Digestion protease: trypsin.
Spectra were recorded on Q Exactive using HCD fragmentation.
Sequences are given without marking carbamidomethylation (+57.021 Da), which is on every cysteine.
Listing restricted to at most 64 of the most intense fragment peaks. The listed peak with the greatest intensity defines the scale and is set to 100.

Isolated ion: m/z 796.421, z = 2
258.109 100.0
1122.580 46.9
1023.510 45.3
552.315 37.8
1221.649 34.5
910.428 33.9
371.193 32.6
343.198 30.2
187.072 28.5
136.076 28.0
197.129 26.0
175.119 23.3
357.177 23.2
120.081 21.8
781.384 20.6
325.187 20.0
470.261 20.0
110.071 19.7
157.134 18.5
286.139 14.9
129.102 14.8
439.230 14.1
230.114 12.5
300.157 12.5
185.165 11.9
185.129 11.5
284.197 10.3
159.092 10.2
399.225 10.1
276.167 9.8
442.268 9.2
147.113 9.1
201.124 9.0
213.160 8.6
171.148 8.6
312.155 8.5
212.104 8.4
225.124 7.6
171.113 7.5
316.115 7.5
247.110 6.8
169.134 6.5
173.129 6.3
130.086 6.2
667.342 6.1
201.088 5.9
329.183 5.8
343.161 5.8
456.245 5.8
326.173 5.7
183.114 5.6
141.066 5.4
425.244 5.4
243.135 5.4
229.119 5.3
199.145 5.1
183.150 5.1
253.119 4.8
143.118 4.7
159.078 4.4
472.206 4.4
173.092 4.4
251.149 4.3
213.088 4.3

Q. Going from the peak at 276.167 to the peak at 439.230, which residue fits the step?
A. Observed 163.063, residue mass 163.063, matched to tyrosine (Y).

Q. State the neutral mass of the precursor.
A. From (m/z − 1.00728) × 2 we get 1590.827 Da.

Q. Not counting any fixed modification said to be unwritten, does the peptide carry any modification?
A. No, there is none to report.

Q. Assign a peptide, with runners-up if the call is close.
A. ADAIVVLENDLYTR (firm, 99%)

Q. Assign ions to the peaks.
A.
- b3, 258.109
- y9, 1122.580
- y8, 1023.510
- y4, 552.315
- y10, 1221.649
- y7, 910.428
- b4, 371.193
- a4, 343.198
- b2, 187.072
- Imm-Y, 136.076
- y1, 175.119
- internal-LEN, 357.177
- y6, 781.384
- b5, 470.261
- internal-AI-CO, 157.134
- y3, 439.230
- a3, 230.114
- internal-DAI, 300.157
- internal-IV-CO, 185.165
- internal-AI, 185.129
- internal-AIV, 284.197
- internal-DAIV, 399.225
- y2, 276.167
- a5, 442.268
- internal-DL-CO, 201.124
- internal-IV, 213.160
- internal-VV-CO, 171.148
- internal-LE-H2O, 225.124
- y5, 667.342
- internal-NDL, 343.161
- internal-VLEN, 456.245
- internal-LE, 243.135
- internal-DL, 229.119
- internal-VV, 199.145
- a2, 159.078
- internal-LEND, 472.206

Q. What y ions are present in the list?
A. y1, y2, y3, y4, y5, y6, y7, y8, y9 and y10.

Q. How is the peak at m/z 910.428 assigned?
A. That's y7 at m/z 910.428, in other words the last 7 residues (ENDLYTR), charge 1+.

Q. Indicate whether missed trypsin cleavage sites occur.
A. None.